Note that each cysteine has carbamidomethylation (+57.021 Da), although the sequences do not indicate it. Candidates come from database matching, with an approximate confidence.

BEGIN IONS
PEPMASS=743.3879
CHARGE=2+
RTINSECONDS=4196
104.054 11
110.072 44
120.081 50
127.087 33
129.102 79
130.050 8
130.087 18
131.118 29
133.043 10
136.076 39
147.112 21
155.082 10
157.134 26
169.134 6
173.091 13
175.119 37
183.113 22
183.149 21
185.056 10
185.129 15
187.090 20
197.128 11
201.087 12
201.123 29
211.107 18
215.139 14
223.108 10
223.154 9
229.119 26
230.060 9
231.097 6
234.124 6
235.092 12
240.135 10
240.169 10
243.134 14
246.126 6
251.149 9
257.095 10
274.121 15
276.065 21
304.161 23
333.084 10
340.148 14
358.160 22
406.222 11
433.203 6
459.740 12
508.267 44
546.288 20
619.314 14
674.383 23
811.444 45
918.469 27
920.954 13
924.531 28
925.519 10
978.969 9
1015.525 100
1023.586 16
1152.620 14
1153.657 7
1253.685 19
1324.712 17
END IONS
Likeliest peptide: EVELPPVSSEIMR, probability 90%
Chemical formula: C64H108N16O22S
Calculated monoisotopic mass: 1484.7545 Da
Backbone bonds with an ion: 5 of 12
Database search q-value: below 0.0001
Protein's organism: Dreissena polymorpha
Residues whose order the peaks leave open: E1-V2, P6-M12
Peak identities:
175.119 → y_1 +R
918.469 → y_8
459.740 → y_8 2+
1015.525 → y_9 +P
508.267 → y_9 2+
229.119 → b_2 +EV
358.160 → b_3 +E
211.107 → b_2-H2O
340.148 → b_3-H2O
201.123 → a_2
104.054 → imm. M

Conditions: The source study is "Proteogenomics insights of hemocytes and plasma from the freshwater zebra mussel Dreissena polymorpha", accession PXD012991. Taxonomy: Dreissena polymorpha. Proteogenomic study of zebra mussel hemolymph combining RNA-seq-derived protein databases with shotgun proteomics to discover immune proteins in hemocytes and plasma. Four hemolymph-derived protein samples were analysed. Proteins were digested with trypsin. The peptides were measured on Q Exactive.